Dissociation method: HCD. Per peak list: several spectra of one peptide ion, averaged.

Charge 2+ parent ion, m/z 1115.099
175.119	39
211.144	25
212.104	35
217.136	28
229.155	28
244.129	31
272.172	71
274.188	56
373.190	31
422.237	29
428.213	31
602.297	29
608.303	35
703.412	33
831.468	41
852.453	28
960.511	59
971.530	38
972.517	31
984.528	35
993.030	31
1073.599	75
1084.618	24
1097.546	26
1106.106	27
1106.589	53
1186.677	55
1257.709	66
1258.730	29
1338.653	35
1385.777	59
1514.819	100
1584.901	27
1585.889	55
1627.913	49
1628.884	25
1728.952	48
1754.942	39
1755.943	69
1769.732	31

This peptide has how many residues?
The peptide has 19 residues.

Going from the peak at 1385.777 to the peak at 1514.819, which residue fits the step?
gap=129.042; residue=glutamate (E); residue mass=129.043

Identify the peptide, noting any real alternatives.
MLQQTIEQALLEQGRITEK
Match confidence: 99%

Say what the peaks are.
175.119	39 ?
211.144	25 ?
212.104	35 ?
217.136	28 a2
229.155	28 ?
244.129	31 ?
272.172	71 ?
274.188	56 ?
373.190	31 b3
422.237	29 ?
428.213	31 internal-LEQG
602.297	29 b5
608.303	35 ?
703.412	33 y6
831.468	41 y7
852.453	28 ?
960.511	59 y8
971.530	38 ?
972.517	31 ?
984.528	35 y17-NH3^2
993.030	31 y17^2
1073.599	75 y9
1084.618	24 ?
1097.546	26 ?
1106.106	27 precursor-H2O^2
1106.589	53 precursor-NH3^2
1186.677	55 y10
1257.709	66 y11
1258.730	29 y11 M+1
1338.653	35 ?
1385.777	59 y12
1514.819	100 y13
1584.901	27 ?
1585.889	55 ?
1627.913	49 y14
1628.884	25 ?
1728.952	48 y15
1754.942	39 ?
1755.943	69 ?
1769.732	31 ?

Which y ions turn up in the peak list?
y6, y7, y8, y9, y10, y11, y12, y13, y14, y15 and y17.